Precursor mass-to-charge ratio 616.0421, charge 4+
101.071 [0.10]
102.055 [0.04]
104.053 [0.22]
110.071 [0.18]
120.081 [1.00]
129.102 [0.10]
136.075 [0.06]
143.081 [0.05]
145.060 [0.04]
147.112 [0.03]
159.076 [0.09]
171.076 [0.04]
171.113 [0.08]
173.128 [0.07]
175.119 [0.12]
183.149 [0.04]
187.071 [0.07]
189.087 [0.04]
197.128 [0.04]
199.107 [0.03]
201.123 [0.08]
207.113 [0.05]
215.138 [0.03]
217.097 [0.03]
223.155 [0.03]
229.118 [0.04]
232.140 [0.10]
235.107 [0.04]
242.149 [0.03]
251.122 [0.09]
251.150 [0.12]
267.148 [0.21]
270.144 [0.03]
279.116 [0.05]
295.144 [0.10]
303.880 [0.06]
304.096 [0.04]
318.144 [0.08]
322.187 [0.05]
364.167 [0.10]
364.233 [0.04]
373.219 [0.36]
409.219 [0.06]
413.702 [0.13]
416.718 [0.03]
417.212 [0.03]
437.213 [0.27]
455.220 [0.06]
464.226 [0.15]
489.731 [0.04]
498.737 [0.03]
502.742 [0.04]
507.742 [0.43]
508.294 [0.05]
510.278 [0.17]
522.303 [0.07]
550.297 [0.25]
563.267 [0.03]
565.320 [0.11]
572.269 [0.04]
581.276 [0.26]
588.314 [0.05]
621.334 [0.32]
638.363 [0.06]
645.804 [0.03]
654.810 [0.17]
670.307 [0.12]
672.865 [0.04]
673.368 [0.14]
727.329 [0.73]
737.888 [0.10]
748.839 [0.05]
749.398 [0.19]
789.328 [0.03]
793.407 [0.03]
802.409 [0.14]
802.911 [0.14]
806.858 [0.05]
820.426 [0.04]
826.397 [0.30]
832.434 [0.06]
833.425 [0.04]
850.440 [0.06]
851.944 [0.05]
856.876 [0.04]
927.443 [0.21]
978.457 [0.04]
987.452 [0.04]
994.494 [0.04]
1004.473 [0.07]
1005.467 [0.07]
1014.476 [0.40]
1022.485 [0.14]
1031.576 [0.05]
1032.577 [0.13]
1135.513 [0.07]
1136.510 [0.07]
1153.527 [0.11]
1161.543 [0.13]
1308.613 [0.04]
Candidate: DALHLAQTN[+0.9840]GMFFSTVGC[+57.0215]HPTR, near certain, 99%
Calculated monoisotopic mass: 2460.1314 Da
Precursor mass error: +3.2 ppm
Matched intensity: 80%
Backbone bonds with an ion: 18 of 21
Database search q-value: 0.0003
Organism: Homo sapiens
Measured neutral mass: 2460.139 Da
Explained peaks: 101.071 is Imm-Q; 104.053 is Imm-M; 110.071 is Imm-H; 120.081 is Imm-F; 159.076 is a2; 171.076 is internal ST-H2O; 171.113 is internal PT-CO; 173.128 is internal TV-CO; 175.119 is y1; 187.071 is b2; 189.087 is internal ST; 199.107 is internal PT; 201.123 is internal TV; 207.113 is internal FS-CO; 217.097 is internal FS-H2O; 223.155 is internal LH-CO; 235.107 is internal FS; 251.122 is internal MF-CO; 251.150 is internal LH; 267.148 is internal FF-CO; 279.116 is internal MF; 295.144 is internal FF; 304.096 is internal N[+0.9840]GM; 322.187 is internal ALH; 364.167 is y6²⁺; 364.233 is internal LHL; 373.219 is y3; 409.219 is a4; 413.702 is y7²⁺; 416.718 is b8-H2O²⁺; 417.212 is b8-NH3²⁺; 437.213 is b4; 455.220 is y8-H2O²⁺; 464.226 is y8²⁺; 498.737 is y9-H2O²⁺; 502.742 is b10-H2O²⁺; 507.742 is y9²⁺; 510.278 is y4; 522.303 is a5; 550.297 is b5; 572.269 is y10-H2O²⁺; 581.276 is y10²⁺; 621.334 is b6; 645.804 is y11-H2O²⁺; 654.810 is y11²⁺; 670.307 is y5; 727.329 is y6; 748.839 is y13²⁺; 749.398 is b7; 826.397 is y7; 832.434 is b8-H2O; 850.440 is b8; 856.876 is y15²⁺; 927.443 is y8; 994.494 is a10; 1004.473 is b10-H2O; 1005.467 is b10-NH3; 1014.476 is y9; 1022.485 is b10; 1135.513 is b11-H2O; 1136.510 is b11-NH3; 1153.527 is b11; 1161.543 is y10; 1308.613 is y11

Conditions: Taxon: Homo sapiens. Experimental condition: material: right atrium biopsy; clinical group: mitral valve regurgitation; fraction: 3. Protease used: trypsin. Fragment spectra were generated by HCD and measured on Q Exactive.